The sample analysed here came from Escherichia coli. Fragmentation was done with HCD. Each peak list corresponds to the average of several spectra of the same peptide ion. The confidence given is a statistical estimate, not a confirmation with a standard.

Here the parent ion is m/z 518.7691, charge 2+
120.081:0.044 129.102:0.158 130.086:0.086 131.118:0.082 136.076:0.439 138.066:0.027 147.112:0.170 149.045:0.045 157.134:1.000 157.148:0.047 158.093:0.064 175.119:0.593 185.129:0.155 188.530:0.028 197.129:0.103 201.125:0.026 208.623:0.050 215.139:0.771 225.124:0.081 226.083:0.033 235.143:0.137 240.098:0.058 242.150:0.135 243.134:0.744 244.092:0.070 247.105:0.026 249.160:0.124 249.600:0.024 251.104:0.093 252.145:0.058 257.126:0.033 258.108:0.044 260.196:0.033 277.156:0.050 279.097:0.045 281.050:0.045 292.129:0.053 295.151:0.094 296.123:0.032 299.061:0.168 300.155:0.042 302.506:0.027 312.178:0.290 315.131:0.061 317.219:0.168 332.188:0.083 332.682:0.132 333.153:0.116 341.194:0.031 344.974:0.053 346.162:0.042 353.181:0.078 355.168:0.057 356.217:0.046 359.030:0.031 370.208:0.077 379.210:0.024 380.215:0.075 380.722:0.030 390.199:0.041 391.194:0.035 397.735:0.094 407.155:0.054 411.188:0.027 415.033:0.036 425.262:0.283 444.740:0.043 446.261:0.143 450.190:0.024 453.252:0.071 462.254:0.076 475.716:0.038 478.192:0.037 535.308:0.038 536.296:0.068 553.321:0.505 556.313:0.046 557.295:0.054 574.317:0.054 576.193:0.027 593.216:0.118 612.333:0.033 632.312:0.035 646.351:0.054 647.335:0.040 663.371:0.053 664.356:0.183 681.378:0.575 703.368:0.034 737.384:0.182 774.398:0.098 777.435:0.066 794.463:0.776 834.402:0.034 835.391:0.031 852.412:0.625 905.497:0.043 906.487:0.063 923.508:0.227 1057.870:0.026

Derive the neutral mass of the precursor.
(m/z − 1.00728) × 2 = 1035.524 Da.

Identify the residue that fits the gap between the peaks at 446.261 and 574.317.
The interval measures 128.056 and matches glutamine (Q), residue mass 128.059.

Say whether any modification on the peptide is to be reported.
No modifications to list.

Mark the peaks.
147.112 (y1 +K), 260.196 (y2 +I), 317.219 (y3 +G), 446.261 (y4 +E), 574.317 (y5 +Q), 737.384 (y6 +Y), 852.412 (y7 +D), 185.129 (b2 +AI), 300.155 (b3 +D), 129.102 (y1-H2O), 130.086 (y1-NH3), 556.313 (y5-H2O), 557.295 (y5-NH3), 834.402 (y7-H2O), 835.391 (y7-NH3), 157.134 (a2), 315.131 (internal-QEG), 407.155 (internal-DYQ), 478.192 (internal-YQEG), 136.076 (Y immonium)

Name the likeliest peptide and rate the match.
AIDYQEGIK 99%